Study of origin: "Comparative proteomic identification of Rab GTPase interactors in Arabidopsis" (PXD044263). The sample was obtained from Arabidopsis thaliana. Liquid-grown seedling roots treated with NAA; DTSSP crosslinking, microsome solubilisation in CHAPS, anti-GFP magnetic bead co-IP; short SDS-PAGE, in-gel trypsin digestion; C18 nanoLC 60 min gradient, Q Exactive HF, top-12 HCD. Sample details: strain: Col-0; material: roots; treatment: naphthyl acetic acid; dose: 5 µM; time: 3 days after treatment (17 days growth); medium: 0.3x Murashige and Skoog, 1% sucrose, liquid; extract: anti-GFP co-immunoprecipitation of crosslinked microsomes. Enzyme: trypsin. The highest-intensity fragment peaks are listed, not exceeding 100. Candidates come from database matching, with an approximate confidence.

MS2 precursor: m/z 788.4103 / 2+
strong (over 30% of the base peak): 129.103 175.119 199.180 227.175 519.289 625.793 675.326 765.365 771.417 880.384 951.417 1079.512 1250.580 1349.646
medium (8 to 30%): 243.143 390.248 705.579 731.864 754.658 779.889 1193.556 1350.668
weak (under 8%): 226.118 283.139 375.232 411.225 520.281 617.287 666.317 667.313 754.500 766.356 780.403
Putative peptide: ILVGNKADMDESKR
How sure: very high, 99%
Modifications: none
Formula: C65H114N20O23S
Error: -1.6 ppm
Matched intensity: 76%
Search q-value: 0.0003
Precursor neutral mass: 1574.806 Da
Order taken from the database: D8-D10, S12-K13
Marked peaks:
| m/z | ion |
|---|---|
| 175.119 | y1 |
| 199.180 | a2 |
| 227.175 | b2 |
| 243.143 | internal NK |
| 390.248 | y3 |
| 519.289 | y4 |
| 617.287 | y5-NH3 |
| 625.793 | y11^2 |
| 666.317 | y12-H2O^2 |
| 675.326 | y12^2 |
| 731.864 | y13^2 |
| 880.384 | y7 |
| 951.417 | y8 |
| 1079.512 | y9 |
| 1193.556 | y10 |
| 1250.580 | y11 |
| 1349.646 | y12 |